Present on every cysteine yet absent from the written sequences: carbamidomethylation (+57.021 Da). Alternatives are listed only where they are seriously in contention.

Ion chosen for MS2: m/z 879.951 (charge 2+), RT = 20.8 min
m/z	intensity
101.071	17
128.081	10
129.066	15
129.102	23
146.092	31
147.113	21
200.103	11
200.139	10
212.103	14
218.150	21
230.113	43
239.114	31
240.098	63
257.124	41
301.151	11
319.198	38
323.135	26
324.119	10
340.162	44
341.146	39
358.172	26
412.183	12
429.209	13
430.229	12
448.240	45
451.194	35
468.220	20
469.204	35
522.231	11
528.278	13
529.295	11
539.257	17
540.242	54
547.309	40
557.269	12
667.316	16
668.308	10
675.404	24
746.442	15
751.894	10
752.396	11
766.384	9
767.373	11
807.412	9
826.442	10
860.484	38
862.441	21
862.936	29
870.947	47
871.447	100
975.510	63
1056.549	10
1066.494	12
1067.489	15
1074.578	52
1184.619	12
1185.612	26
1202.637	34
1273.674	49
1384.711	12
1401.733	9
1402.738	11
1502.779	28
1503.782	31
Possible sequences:
#1 QQTQAQVDNAKVETAK (confident, 99%)
PTMs: none; Chemical formula: C72H123N23O28; Theoretical neutral mass: 1757.8908 Da; Matched intensity: 85%; Precursor neutral mass: 1757.887 Da
Ions assigned: {"101.071": "a1", "129.102": "y1-H2O", "147.113": "y1", "200.103": "internal QA", "200.139": "y2-H2O", "212.103": "internal QT-H2O", "218.150": "y2", "230.113": "internal QT", "239.114": "b2-H2O", "240.098": "b2-NH3", "257.124": "b2", "301.151": "internal TQA", "319.198": "y3", "340.162": "b3-H2O", "341.146": "b3-NH3", "358.172": "b3", "429.209": "internal QTQA", "430.229": "y4-H2O", "448.240": "y4", "468.220": "b4-H2O", "469.204": "b4-NH3", "529.295": "y5-H2O", "539.257": "b5-H2O", "540.242": "b5-NH3", "547.309": "y5", "557.269": "b5", "667.316": "b6-H2O", "675.404": "y6", "746.442": "y7", "751.894": "y14^2", "752.396": "y14^2+i", "766.384": "b7-H2O", "767.373": "b7-NH3", "807.412": "y15-NH3^2", "860.484": "y8", "870.947": "precursor-H2O^2", "871.447": "precursor-NH3^2", "975.510": "y9", "1066.494": "b10-H2O", "1067.489": "b10-H2O+i", "1074.578": "y10", "1184.619": "y11-H2O", "1185.612": "y11-NH3", "1202.637": "y11", "1273.674": "y12", "1384.711": "y13-NH3", "1401.733": "y13", "1402.738": "y13+i", "1502.779": "y14", "1503.782": "y14+i"}

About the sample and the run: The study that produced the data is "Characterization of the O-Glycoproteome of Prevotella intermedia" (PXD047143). The sample was sourced from Prevotella intermedia ATCC 25611 = DSM 20706. Conditions of this sample: strain: ATCC 25611. Digestion protease: trypsin. MS used: Orbitrap Fusion Lumos.